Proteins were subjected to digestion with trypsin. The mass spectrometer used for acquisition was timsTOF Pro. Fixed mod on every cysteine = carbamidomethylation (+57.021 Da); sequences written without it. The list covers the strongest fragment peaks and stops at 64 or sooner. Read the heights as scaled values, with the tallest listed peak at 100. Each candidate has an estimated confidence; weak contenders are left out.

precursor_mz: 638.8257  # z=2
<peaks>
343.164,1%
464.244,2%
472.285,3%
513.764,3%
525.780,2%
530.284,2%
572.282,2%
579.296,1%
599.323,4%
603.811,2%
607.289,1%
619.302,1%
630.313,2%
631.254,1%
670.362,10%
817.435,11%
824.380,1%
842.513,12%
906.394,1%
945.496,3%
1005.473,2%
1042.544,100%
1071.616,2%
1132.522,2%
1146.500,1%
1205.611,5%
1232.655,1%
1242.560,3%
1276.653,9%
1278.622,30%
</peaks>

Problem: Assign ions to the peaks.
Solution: y(5) at 599.323, y(6) at 670.362, y(7) at 817.435, y(8) at 945.496, y(9) at 1042.544, y(10) at 1205.611, b(5) at 607.289, b(9) at 1005.473, a(5) at 579.296, precursor-NH3++ at 630.313, precursor at 1276.653, internal PQFAQ at 572.282

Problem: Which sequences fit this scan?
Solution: AYPQFAQQAPR, 99%

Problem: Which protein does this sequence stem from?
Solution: Ubiquitin carboxyl-terminal hydrolase (L917_07560, W2LCX1), residues 181 to 191; number of other genes with the same peptide: 3.

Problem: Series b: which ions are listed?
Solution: b5 and b9.